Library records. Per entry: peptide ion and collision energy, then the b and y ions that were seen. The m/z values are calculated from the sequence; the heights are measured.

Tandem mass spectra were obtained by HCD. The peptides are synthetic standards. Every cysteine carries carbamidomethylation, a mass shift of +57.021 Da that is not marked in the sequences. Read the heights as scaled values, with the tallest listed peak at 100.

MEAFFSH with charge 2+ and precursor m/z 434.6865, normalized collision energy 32
156.077;100 [y1],
243.109;80 [y2],
261.090;36 [b2],
269.126;3 [y4^2],
332.127;10 [b3],
390.177;39 [y3],
537.246;19 [y4],
608.283;31 [y5],
737.325;16 [y6]

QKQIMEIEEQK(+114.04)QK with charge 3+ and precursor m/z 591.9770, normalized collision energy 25
147.113;26 [y1],
257.161;7 [b2],
275.171;16 [y2],
323.188;7 [y4^2],
379.697;20 [b6^2],
385.219;5 [b3],
387.709;12 [y5^2],
436.239;13 [b7^2],
452.230;12 [y6^2],
498.303;9 [b4],
500.760;7 [b8^2],
508.772;30 [y7^2],
517.309;42 [y3],
565.282;11 [b9^2],
573.293;20 [y8^2],
629.344;10 [b5],
638.814;16 [y9^2],
645.368;48 [y4],
695.356;7 [y10^2],
750.380;17 [b11^2],
758.387;43 [b6],
759.385;29 [y11^2],
774.410;87 [y5],
814.409;10 [b12^2],
823.433;7 [y12^2],
871.471;13 [b7],
903.453;100 [y6],
1000.513;7 [b8],
1016.537;23 [y7],
1145.580;11 [y8]

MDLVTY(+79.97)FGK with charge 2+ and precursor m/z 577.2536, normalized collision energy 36
147.113;10 [y1],
204.134;19 [y2],
247.075;100 [b2],
351.203;59 [y3],
360.159;32 [b3],
511.733;2 [y8^2],
594.232;34 [y4],
695.280;100 [y5],
794.348;47 [y6],
907.432;15 [y7],
1022.459;13 [y8]

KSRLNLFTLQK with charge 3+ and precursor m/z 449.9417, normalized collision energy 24
147.113;21 [y1],
275.171;5 [y2],
356.727;5 [b6^2],
388.255;5 [y3],
430.261;11 [b7^2],
480.785;16 [b8^2],
489.303;32 [y4],
537.327;21 [b9^2],
601.356;21 [b10^2],
610.362;100 [y10^2],
636.372;21 [y5]

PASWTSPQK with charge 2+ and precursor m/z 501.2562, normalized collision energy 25
147.113;7 [y1],
169.097;47 [b2],
256.129;17 [b3],
372.224;15 [y3],
442.208;5 [b4],
459.256;12 [y4],
543.256;3 [b5],
560.304;23 [y5],
630.288;5 [b6],
746.383;20 [y6],
833.415;100 [y7],
855.400;4 [b8],
904.452;49 [y8]

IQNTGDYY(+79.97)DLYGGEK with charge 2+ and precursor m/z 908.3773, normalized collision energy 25
147.113;4 [y1],
242.150;95 [b2],
356.193;29 [b3],
390.198;56 [y4],
457.241;22 [b4],
553.262;41 [y5],
666.346;26 [y6],
730.784;9 [y12^2],
781.373;28 [y7],
787.806;42 [y13^2],
851.835;29 [y14^2],
1187.466;26 [y9],
1263.493;5 [b10],
1302.493;32 [y10],
1359.514;100 [y11],
1426.556;5 [b11],
1460.562;43 [y12],
1574.605;80 [y13]